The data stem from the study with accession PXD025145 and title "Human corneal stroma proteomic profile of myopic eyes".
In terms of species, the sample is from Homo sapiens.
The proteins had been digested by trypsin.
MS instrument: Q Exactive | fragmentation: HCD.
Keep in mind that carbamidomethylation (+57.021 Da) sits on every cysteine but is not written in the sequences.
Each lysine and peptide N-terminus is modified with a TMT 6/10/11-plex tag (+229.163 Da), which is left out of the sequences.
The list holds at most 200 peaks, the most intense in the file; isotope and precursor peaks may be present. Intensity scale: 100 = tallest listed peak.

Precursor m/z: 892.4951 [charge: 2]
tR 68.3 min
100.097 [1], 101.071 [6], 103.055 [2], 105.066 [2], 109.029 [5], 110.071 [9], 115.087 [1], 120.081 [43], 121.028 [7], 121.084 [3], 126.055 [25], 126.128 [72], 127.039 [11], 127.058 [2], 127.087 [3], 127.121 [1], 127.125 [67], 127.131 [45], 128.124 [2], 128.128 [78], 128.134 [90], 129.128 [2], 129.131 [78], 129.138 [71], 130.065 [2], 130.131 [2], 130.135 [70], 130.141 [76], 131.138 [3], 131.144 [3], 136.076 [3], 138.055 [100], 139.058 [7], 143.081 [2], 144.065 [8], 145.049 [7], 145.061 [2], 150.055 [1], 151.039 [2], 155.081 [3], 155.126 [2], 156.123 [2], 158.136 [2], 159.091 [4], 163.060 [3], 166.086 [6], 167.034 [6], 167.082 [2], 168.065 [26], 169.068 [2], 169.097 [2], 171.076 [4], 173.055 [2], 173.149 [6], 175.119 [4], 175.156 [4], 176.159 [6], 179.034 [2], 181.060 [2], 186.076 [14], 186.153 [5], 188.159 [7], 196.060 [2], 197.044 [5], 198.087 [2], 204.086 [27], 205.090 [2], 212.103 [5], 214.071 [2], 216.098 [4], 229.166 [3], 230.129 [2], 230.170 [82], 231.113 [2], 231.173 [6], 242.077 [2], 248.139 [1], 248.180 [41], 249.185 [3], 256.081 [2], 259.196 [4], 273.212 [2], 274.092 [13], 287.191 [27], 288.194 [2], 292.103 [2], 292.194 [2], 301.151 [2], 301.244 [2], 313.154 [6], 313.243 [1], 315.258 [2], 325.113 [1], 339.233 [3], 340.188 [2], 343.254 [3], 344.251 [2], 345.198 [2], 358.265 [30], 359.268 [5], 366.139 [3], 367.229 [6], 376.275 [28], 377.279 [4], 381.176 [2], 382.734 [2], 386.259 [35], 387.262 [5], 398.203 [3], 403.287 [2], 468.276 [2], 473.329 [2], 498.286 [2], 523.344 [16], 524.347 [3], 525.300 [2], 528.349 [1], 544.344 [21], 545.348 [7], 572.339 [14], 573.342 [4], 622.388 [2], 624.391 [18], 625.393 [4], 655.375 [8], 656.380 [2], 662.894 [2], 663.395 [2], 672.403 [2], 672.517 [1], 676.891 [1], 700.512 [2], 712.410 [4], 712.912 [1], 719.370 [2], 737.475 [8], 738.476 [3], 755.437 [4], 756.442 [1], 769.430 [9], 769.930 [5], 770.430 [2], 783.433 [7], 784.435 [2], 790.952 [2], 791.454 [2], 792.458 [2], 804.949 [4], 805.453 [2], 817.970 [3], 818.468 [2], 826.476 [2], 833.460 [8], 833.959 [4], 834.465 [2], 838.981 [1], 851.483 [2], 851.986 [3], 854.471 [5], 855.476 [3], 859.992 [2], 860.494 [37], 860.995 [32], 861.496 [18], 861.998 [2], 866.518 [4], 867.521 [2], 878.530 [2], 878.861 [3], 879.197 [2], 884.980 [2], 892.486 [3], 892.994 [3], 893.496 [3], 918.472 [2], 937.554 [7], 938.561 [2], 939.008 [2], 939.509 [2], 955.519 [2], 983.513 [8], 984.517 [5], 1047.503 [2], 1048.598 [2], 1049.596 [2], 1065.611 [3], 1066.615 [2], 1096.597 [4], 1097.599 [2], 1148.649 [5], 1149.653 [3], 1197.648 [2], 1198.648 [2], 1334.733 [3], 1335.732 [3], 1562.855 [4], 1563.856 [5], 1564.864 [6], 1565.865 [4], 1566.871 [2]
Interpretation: GVWM[+15.9949]QAEITFK - high, 99%
PTMs: oxidation on M4
Formula: C77[13C]8H132N16[15N]2O21S
Calculated mass: 1782.9744 Da
Precursor mass error: +0.7 ppm
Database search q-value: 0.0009
Protein: MAM domain-containing protein 2 (MAMDC2, Q7Z304)
Residues: 452-462
Taxon: Homo sapiens
Observed mass: 1782.976 Da
Residues whose order the peaks leave open: none
Assigned peaks: {"128.134": "reporter ion", "230.170": "intact tag", "129.131": "reporter ion", "128.128": "reporter ion", "130.141": "reporter ion", "126.128": "reporter ion", "129.138": "reporter ion", "130.135": "reporter ion", "127.125": "reporter ion", "127.131": "reporter ion", "120.081": "Imm-F", "860.494": "p-CH4SO++", "386.259": "b_2", "860.995": "p-CH4SO++ isotope", "358.265": "a_2", "376.275": "y_1", "287.191": "b_1", "544.344": "a_3", "624.391": "y_3", "861.496": "p-CH4SO++ 2nd isotope", "523.344": "y_2", "572.339": "b_3", "983.513": "b_7-CH4SO", "655.375": "b_4-CH4SO", "737.475": "y_4", "783.433": "b_5-CH4SO", "545.348": "a_3 isotope", "937.554": "y_6", "101.071": "Imm-Q", "231.173": "intact tag isotope", "854.471": "b_6-CH4SO", "984.517": "b_7-CH4SO isotope", "1148.649": "y_8-CH4SO", "387.262": "b_2 isotope", "359.268": "a_2 isotope", "625.393": "y_3 isotope", "573.342": "b_3 isotope", "259.196": "a_1", "159.091": "Imm-W", "866.518": "y_5", "377.279": "y_1 isotope", "1096.597": "b_8-CH4SO", "1065.611": "y_7", "1335.732": "y_9-CH4SO isotope", "1149.653": "y_8-CH4SO isotope", "131.138": "reporter ion", "738.476": "y_4 isotope", "524.347": "y_2 isotope", "131.144": "reporter ion", "1334.733": "y_9-CH4SO", "855.476": "b_6-CH4SO isotope", "121.084": "Imm-F isotope", "784.435": "b_5-CH4SO isotope", "938.561": "y_6 isotope", "1197.648": "b_9-CH4SO", "861.998": "p-CH4SO++ 3rd isotope", "1097.599": "b_8-CH4SO isotope", "288.194": "b_1 isotope", "867.521": "y_5 isotope", "1066.615": "y_7 isotope", "656.380": "b_4-CH4SO isotope", "1047.503": "b_7", "719.370": "b_4", "1198.648": "b_9-CH4SO isotope", "130.131": "reporter ion", "918.472": "b_6", "129.128": "reporter ion", "128.124": "reporter ion", "127.121": "reporter ion"}